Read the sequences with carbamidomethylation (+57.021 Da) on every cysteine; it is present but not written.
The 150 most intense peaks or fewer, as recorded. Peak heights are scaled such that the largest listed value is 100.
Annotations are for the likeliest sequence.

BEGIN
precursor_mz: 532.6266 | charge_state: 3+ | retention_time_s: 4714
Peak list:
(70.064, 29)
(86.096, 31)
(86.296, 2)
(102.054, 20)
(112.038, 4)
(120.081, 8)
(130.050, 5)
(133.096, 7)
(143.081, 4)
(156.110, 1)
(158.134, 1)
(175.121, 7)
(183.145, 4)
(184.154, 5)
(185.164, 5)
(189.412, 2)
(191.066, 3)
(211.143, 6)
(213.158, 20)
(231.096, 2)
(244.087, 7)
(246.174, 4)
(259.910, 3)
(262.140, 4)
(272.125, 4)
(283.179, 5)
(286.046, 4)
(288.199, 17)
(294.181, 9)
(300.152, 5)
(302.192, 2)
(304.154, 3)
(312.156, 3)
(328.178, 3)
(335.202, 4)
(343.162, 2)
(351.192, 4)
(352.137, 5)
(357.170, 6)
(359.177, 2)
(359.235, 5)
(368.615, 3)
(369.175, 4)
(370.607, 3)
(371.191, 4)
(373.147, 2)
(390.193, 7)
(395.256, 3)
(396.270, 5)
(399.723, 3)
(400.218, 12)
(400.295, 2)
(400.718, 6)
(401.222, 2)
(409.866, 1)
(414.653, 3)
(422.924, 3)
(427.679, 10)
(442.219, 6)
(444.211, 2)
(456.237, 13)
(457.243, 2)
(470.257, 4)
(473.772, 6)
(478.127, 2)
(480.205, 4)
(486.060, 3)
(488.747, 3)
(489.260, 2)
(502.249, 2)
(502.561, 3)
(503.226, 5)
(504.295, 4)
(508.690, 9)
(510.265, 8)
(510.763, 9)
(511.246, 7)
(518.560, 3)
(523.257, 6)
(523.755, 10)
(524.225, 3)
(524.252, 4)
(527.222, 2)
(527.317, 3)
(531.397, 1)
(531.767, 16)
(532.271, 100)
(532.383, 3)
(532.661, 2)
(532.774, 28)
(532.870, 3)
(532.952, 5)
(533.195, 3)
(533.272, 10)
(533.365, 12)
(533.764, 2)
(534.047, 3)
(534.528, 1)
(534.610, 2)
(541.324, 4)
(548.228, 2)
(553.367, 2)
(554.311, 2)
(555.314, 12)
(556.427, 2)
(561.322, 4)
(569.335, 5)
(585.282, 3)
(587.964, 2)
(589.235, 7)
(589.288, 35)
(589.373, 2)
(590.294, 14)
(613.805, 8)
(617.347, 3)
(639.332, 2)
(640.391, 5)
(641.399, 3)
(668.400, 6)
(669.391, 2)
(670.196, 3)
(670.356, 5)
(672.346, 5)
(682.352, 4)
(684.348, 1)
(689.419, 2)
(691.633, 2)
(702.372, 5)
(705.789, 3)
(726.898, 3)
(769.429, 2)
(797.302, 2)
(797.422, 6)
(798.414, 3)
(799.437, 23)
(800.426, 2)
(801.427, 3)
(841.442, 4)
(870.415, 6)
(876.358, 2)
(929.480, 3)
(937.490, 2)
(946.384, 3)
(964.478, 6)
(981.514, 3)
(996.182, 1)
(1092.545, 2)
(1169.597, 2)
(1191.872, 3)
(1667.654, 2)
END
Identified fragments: 175.121 y1; 288.199 y2; 589.288 y5; 702.372 y6; 799.437 y7; 400.218 y7++; 1169.597 y11; 213.158 b2; 555.314 b6; 668.400 b7; 185.164 a2; 527.317 a6; 272.125 int. VDG; 343.162 int. VDGA; 371.191 int. GAIE; 70.064 P immonium; 86.096 L/I immonium; 102.054 E immonium; 400.718 y7++ 13C; 401.222 y7++ 13C2; 590.294 y5 13C
First choice: VLVDGAIEPLGDELR - almost certain, 99%
Calculated mass: 1594.8566 Da; Mass error: +0.8 ppm; Backbone bonds with an ion: 9 of 14; Measured neutral mass: 1594.858 Da; Stretches of unproven order: V1-L2, V3-D4, G5-A6, G11-E13

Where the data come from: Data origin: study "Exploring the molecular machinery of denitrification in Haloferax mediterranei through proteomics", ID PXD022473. The analysed material came from Haloferax mediterranei ATCC 33500. Enzymatic digestion was performed using trypsin. Method used for fragmentation: CID.